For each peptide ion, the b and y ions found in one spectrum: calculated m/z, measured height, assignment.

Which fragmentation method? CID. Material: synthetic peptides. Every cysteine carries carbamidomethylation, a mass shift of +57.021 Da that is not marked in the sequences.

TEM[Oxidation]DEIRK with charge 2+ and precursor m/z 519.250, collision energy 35
404.205 = 999 (y6^2)
545.341 = 654 (y4)
493.160 = 624 (b4)
660.367 = 558 (y5)
416.298 = 539 (y3)
807.403 = 471 (y6)
231.098 = 458 (b2)
303.214 = 419 (y2)
891.388 = 356 (b7)
468.726 = 342 (y7^2)
446.197 = 218 (b7^2)
622.202 = 133 (b5)
378.133 = 107 (b3)
147.113 = 74 (y1)
735.287 = 62 (b6)

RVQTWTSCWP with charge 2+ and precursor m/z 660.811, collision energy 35
603.280 = 999 (b9^2)
1205.552 = 505 (b9)
1019.473 = 265 (b8)
671.362 = 158 (b5)
549.213 = 134 (y4)
772.410 = 129 (b6)
302.150 = 113 (y2)
650.260 = 111 (y5)
859.442 = 96 (b7)
485.283 = 79 (b4)
384.235 = 52 (b3)
836.340 = 50 (y6)
937.387 = 39 (y7)
462.181 = 37 (y3)
510.240 = 31 (b8^2)
430.225 = 21 (b7^2)
1164.514 = 15 (y9)
1065.446 = 15 (y8)
256.177 = 12 (b2)

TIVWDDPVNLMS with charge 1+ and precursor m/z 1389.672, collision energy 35
1153.589 = 999 (b10)
1284.629 = 694 (b11)
1076.472 = 239 (y9)
1175.540 = 161 (y10)
660.339 = 151 (y6)
1040.505 = 122 (b9)
926.462 = 106 (b8)
775.365 = 73 (y7)
730.341 = 45 (b6)
890.392 = 23 (y8)
827.393 = 9 (b7)
615.314 = 5 (b5)
1288.624 = 4 (y11)
500.287 = 3 (b4)
464.217 = 1 (y4)

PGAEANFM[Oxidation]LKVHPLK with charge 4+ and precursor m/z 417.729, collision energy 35
376.891 = 999 (y9^3)
564.834 = 815 (y9^2)
491.299 = 750 (y8^2)
357.250 = 635 (y3)
657.374 = 403 (y11^2)
355.161 = 384 (b4)
437.889 = 348 (b12^3)
540.241 = 345 (b6)
524.285 = 271 (y14^3)
656.329 = 260 (b12^2)
179.128 = 255 (y3^2)
470.240 = 239 (b13^3)
621.855 = 194 (y10^2)
505.278 = 193 (y13^3)
721.472 = 180 (y6)
721.895 = 180 (y12^2)
426.198 = 173 (b5)
593.377 = 172 (y5)
361.240 = 171 (y6^2)
687.310 = 141 (b7)
297.192 = 137 (y5^2)
494.309 = 125 (y4)
260.197 = 119 (y2)
226.119 = 118 (b3)
587.800 = 103 (b11^2)
155.081 = 102 (b2)
147.113 = 102 (y1)
327.869 = 101 (y8^3)
507.934 = 98 (b14^3)
481.599 = 85 (y12^3)
247.658 = 70 (y4^2)
538.266 = 62 (b10^2)
704.856 = 62 (b13^2)
241.162 = 26 (y6^3)
198.464 = 23 (y5^3)
834.345 = 22 (b8)
834.556 = 22 (y7)
947.429 = 10 (b9)
165.441 = 7 (y4^3)
981.591 = 5 (y8)
761.398 = 5 (b14^2)
1075.524 = 2 (b10)
414.906 = 2 (y10^3)
785.924 = 1 (y14^2)